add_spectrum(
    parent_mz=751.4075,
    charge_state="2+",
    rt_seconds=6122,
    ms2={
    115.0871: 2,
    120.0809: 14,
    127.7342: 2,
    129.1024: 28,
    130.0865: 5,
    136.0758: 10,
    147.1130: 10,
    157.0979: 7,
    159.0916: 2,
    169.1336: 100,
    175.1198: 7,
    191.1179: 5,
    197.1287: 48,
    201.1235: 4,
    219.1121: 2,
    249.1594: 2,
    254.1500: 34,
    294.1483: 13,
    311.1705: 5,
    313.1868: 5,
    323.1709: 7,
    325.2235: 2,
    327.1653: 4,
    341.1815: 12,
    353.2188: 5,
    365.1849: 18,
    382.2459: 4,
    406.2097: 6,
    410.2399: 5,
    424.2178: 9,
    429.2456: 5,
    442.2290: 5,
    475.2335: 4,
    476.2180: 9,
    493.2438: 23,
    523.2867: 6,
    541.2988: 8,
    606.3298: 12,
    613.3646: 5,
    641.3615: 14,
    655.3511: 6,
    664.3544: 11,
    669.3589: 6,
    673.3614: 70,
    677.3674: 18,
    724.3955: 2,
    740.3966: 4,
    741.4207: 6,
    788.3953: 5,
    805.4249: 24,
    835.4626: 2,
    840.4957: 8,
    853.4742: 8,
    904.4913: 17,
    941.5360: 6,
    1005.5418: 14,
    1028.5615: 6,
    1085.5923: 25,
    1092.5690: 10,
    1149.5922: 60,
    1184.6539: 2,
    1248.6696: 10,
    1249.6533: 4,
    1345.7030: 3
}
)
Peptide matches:
  GVPVGSTVQAIQAM(+15.99)K, 99%
Chemical formula: C64H112N18O21S
Calculated monoisotopic mass: 1500.7970 Da
Matched intensity: 85%
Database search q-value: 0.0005
Measured neutral mass: 1500.800 Da
Cleavage: one end was not made by the enzyme
Residues whose order the peaks leave open: G1-V2
Fragment annotation: y1 at 147.11 | y2 at 294.15 | y3 at 365.18 | y4 at 493.24 | y5 at 606.33 | y6 at 677.37 | y7 at 805.42 | y8 at 904.49 | y9 at 1005.54 | y10 at 1092.57 | y11 at 1149.59 | y12 at 1248.67 | y13 at 1345.70 | y13++ at 673.36 | b2 at 157.10 | b3 at 254.15 | b4 at 353.22 | b5 at 410.24 | y1-NH3 at 130.09 | y4-CH4SO at 429.25 | y4-H2O at 475.23 | y4-NH3 at 476.22 | y6-CH4SO at 613.36 | y7-CH4SO at 741.42 | y7-NH3 at 788.40 | y8-CH4SO at 840.50 | y9-CH4SO at 941.54 | y11-CH4SO at 1085.59 | y13-CH4SO++ at 641.36 | y13-H2O++ at 664.35 | a2 at 129.10 | a4 at 325.22 | a5 at 382.25 | int VP-CO at 169.13 | int VP at 197.13 | int TV at 201.12 | int QAI at 313.19 | int PVGS at 341.18 | int PVGST at 442.23 | int PVGSTV at 541.30

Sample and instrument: The digest was prepared with trypsin. Recorded with HCD fragmentation (instrument: Q Exactive).